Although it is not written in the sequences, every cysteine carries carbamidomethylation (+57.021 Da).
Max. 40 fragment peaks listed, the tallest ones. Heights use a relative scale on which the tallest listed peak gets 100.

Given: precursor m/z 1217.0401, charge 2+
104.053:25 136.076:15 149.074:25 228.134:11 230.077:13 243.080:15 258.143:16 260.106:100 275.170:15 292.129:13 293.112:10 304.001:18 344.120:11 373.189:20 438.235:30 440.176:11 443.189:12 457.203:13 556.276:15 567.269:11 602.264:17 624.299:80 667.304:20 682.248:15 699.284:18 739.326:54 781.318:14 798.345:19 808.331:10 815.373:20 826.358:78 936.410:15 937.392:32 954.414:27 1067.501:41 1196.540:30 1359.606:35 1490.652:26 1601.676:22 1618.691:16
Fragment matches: 275.17 y2, 438.24 y3, 567.27 y4, 624.30 y5, 739.33 y6, 826.36 y7, 954.41 y8, 1067.50 y9, 1196.54 y10, 1359.61 y11, 1490.65 y12, 1618.69 y13, 260.11 b2, 373.19 b3, 602.26 b5, 815.37 b7, 258.14 y2-NH3, 936.41 y8-H2O, 937.39 y8-NH3, 1601.68 y13-NH3, 243.08 b2-NH3, 699.28 b6-NH3, 798.35 b7-NH3, 228.13 int(LN), 230.08 int(ND), 292.13 int(YQ), 293.11 int(YE), 344.12 int(NDN), 443.19 int(NDNV), 457.20 int(LNDN), 104.05 immonium M, 136.08 immonium Y
Call: MQLNDNVQMYELQSN[+0.9840]GEYQK
Estimated probability: 0.99
Formula: C102H157N27O38S2
Matched intensity: 87%
Backbone bonds with an ion: 15 of 19
Protein's organism: Helicobacter cinaedi
Precursor neutral mass: 2432.066 Da
Order not fixed by the main ion series: M1-Q2, N4-D5, N6-V7, Q19-K20

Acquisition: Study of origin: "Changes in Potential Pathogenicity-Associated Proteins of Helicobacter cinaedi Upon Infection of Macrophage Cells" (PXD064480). The sample material stems from Helicobacter cinaedi CCUG 18818 = ATCC BAA-847. Sample details: strain: ATCC BAA-847. The proteins underwent trypsin digestion. The data come from Q Exactive HF.